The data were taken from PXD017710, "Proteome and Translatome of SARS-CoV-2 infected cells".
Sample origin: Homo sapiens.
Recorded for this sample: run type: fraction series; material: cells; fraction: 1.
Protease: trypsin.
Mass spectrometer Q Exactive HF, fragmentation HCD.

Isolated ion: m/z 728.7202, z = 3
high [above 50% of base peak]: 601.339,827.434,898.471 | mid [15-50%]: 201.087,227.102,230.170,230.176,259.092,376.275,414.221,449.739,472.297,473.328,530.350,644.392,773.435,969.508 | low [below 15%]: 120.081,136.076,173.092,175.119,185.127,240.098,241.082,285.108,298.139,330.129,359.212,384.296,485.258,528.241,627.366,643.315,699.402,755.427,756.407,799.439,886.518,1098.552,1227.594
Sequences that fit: {"[TMT6plex]-ELEPEAAEEALENGPK[TMT6plex]": 0.99}
Monoisotopic mass: 2183.1363 Da
Explained intensity: 80%
Protein: Golgi resident protein GCP60 (ACBD3, Q9H3P7)
Location: 348-363
Taxon: Homo sapiens
Neutral mass: 2183.139 Da
Peak assignments:
173.092 → internal EA-CO
185.127 → internal AL
201.087 → internal EA
227.102 → internal EP
230.170 → whole tag
241.082 → internal EE-H2O
259.092 → internal EE
298.139 → internal PEA
330.129 → internal AEE
359.212 → b1
376.275 → y1
472.297 → b2
473.328 → y2
530.350 → y3
601.339 → b3
627.366 → y4-NH3
644.392 → y4
755.427 → y5-H2O
756.407 → y5-NH3
773.435 → y5
799.439 → a5
827.434 → b5
886.518 → y6
898.471 → b6
969.508 → b7
1098.552 → b8
1227.594 → b9